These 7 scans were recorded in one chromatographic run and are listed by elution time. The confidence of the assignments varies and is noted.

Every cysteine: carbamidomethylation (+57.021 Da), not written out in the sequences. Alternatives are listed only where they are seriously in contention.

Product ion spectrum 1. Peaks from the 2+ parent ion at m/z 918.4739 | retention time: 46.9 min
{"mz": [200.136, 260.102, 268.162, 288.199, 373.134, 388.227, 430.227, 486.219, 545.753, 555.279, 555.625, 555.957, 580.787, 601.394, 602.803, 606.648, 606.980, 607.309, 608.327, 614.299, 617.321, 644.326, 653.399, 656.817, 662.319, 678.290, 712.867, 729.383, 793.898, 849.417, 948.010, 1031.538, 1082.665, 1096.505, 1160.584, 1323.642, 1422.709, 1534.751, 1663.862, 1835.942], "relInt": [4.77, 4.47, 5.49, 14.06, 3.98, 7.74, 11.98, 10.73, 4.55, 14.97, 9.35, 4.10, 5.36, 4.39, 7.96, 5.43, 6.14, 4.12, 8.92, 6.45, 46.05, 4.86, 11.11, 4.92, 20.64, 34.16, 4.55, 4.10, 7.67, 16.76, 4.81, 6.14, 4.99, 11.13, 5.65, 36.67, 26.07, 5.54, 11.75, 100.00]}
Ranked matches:
1. ATIQVYEDTSGIKPGEK (90%)
Formula: C80H130N20O29 | Mass error: +1.1 ppm | Share of listed intensity explained: 47% | Protein: A-type ATP synthase subunit A (atpA, A0A1N5S1F9)
Peak assignments:
* 430.23 = y4
* 1031.54 = y10
* 1160.58 = y11
* 580.79 = y11++
* 1323.64 = y12
* 662.32 = y12++
* 1422.71 = y13
* 1663.86 = y15
* 653.40 = y6-H2O
* 268.16 = b3-H2O
* 1835.94 = prec

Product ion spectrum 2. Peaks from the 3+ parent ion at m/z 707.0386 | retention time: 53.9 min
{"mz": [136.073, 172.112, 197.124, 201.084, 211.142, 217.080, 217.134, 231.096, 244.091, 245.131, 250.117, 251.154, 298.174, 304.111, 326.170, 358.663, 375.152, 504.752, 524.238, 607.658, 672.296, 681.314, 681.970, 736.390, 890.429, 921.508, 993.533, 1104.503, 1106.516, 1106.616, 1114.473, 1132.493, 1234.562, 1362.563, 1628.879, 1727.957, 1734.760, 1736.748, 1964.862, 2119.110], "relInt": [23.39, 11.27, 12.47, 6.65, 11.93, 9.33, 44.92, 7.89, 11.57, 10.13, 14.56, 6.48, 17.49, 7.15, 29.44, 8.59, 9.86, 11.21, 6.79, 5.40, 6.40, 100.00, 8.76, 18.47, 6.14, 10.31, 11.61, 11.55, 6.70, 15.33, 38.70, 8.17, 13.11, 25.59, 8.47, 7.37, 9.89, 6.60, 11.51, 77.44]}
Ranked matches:
1. NYNVINSVTNAKDPVITEK (60%)
Peak assignments:
* 1628.88 = y15
* 1727.96 = y16
* 921.51 = y17++
* 250.12 = a2
* 2119.11 = prec
* 136.07 = imm(Y)

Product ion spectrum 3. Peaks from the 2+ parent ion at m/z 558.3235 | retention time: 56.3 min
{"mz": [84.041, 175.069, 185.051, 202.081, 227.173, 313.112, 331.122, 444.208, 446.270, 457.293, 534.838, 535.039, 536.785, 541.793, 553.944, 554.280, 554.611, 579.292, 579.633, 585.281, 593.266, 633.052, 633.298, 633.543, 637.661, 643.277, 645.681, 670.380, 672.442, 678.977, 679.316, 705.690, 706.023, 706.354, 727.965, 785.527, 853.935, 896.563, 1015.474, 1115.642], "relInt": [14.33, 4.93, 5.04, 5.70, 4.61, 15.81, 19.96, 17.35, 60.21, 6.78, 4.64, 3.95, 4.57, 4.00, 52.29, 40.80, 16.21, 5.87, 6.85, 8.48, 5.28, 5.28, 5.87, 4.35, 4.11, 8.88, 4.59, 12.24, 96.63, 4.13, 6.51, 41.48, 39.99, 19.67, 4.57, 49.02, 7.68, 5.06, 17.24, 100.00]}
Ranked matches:
1. DSQILLGITR (90%)
Formula: C48H86N14O16 | Mass error: -1.9 ppm | Share of listed intensity explained: 52% | Protein: Branched-chain-amino-acid aminotransferase (ilvE, A0A1R4A9J4)
Peak assignments:
* 446.27 = y4
* 672.44 = y6
* 785.53 = y7
* 457.29 = y8++
* 331.12 = b3
* 444.21 = b4
* 670.38 = b6
* 896.56 = y8-NH3
* 313.11 = b3-H2O
* 175.07 = a2
* 1115.64 = prec

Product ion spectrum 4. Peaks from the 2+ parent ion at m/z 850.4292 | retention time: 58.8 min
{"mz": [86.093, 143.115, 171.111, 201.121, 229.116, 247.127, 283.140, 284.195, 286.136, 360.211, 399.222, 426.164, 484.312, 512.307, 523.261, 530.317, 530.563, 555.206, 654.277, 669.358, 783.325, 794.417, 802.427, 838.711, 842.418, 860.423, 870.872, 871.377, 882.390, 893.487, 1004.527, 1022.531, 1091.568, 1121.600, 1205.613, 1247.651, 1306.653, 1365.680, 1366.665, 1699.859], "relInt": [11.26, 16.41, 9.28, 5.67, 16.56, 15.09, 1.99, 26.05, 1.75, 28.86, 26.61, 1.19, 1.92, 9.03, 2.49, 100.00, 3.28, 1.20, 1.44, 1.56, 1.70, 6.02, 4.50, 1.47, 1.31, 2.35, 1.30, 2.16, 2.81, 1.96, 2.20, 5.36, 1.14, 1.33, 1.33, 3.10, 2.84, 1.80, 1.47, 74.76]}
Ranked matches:
1. VFFTNSGTESVEAAIK (90%)
Formula: C76H118N18O26 | Mass error: -1.5 ppm | Share of listed intensity explained: 23% | Protein: Acetylornithine/N-succinyldiaminopimelate aminotransferase (CPM_0018, A0A1N5RZE8)
Peak assignments:
* 1004.53 = y10
* 1091.57 = y11
* 1205.61 = y12
* 1306.65 = y13
* 1699.86 = prec
* 86.09 = imm(L/I)

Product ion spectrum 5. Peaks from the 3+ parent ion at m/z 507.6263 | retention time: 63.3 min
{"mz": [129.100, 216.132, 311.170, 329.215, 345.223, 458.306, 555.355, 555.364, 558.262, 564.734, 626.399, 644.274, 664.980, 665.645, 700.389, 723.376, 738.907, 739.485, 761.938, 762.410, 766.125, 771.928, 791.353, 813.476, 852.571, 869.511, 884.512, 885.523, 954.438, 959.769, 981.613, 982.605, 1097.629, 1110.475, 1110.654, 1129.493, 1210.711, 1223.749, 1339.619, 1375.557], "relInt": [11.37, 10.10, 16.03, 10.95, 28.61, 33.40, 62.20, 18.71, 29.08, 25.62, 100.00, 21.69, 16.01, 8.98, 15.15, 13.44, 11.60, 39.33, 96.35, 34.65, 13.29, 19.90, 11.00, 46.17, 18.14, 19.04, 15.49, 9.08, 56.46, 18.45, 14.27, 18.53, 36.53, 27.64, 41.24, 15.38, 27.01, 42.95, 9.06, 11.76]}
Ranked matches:
1. NPVIDILPEQVGVK (90%)
Formula: C69H117N17O21 | Mass error: -2.6 ppm | Share of listed intensity explained: 11% | Protein: CTP synthase (pyrG, A0A1N5S0L3)
Peak assignments:
* 869.51 = y8
* 982.61 = y9
* 1097.63 = y10
* 1210.71 = y11
* 311.17 = b3

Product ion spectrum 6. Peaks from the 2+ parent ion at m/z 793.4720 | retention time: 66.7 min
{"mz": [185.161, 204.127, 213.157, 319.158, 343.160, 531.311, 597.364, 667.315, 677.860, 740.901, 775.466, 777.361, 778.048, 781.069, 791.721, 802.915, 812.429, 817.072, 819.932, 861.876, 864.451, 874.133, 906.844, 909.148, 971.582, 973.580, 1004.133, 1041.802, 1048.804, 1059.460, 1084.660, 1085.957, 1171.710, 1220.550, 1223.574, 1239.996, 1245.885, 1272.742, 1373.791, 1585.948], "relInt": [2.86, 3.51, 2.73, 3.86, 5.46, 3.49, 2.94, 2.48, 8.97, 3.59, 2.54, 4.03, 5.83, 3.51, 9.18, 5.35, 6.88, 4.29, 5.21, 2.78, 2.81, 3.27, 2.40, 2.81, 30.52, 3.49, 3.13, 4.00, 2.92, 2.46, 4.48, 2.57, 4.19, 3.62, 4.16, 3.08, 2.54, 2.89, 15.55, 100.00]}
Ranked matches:
1. VITTSLPVLISVSEK (90%)
Formula: C72H128N16O23 | Mass error: -2.8 ppm | Share of listed intensity explained: 58% | Protein: Electron transfer flavoprotein subunit alpha/beta (CSP5_0196, A0A1N5SEN8)
Peak assignments:
* 775.47 = y7
* 971.58 = y9
* 1084.66 = y10
* 1171.71 = y11
* 1272.74 = y12
* 1373.79 = y13
* 213.16 = b2
* 597.36 = b6-H2O
* 185.16 = a2
* 1585.95 = prec

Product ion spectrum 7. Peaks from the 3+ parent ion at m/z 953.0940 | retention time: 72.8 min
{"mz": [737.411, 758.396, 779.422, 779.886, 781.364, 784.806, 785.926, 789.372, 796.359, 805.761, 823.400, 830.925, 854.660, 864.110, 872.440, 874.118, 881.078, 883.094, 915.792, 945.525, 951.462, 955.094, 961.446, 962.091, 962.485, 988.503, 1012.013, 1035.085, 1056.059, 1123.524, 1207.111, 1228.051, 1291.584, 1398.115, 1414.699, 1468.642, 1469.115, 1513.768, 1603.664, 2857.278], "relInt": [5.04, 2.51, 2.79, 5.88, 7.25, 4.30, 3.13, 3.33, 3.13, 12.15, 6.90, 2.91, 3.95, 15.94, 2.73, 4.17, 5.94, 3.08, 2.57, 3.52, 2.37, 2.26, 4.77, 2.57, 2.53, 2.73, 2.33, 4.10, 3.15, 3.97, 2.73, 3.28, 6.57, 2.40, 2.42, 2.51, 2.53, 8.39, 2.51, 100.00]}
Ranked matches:
1. FQEGIDVLEGAHSDEDPEYFLMMGK (60%)
Peak assignments:
* 1291.58 = y23++
* 789.37 = b7
* 2857.28 = prec

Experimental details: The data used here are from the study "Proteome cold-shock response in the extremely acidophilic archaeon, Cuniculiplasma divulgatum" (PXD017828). The specimen is from Cuniculiplasma divulgatum. Recorded for this sample: strain: S5 (JCM 30642T); material: cells; medium: modified DSMZ medium 88. Digested with trypsin.